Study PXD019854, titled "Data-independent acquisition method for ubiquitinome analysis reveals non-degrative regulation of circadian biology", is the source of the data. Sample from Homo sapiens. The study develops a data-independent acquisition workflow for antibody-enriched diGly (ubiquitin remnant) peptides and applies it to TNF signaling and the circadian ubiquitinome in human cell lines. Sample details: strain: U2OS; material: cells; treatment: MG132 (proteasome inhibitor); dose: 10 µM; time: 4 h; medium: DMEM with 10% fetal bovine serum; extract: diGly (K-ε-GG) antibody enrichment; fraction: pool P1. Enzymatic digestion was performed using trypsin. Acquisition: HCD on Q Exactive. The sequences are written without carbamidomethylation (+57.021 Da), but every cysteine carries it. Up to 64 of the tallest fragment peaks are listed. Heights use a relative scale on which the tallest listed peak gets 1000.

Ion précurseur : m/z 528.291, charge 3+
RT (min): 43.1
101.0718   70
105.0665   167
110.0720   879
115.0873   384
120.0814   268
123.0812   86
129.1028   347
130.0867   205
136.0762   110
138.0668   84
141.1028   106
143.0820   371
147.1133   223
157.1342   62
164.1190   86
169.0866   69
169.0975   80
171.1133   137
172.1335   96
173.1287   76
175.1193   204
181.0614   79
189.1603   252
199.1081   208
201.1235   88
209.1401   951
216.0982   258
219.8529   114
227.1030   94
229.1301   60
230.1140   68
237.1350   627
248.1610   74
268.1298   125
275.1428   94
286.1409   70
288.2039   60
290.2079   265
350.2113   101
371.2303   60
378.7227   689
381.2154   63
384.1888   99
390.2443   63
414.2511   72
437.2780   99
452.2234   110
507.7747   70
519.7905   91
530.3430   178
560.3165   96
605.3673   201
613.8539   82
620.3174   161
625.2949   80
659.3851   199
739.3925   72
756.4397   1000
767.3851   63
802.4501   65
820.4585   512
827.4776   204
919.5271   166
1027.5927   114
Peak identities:
  756.4397 y5
  378.7227 y5^2
  115.0873 a2
  143.0820 b2
  175.1193 y1
  827.4776 y6
  659.3851 y4
  530.3430 y3
  268.1298 internal PTS-18
  1027.5927 y8
  384.1888 internal ASQP
  625.2949 b7-18
  101.0718 imm(Q)
  286.1409 internal PTS
  230.1140 b3
  288.2039 y2
Candidate sequences:
#1 AASQPTSLAPEK[GG]LR 99%
Mods: a diglycine remnant of ubiquitin on K12
Elemental formula: C67H115N21O23
Share of listed intensity explained: 32%
Protein: Membrane-bound acylglycerophosphatidylinositol O-acyltransferase MBOAT7 (MBOAT7, Q96N66)
Protein's organism: Homo sapiens
Measured neutral mass: 1581.851 Da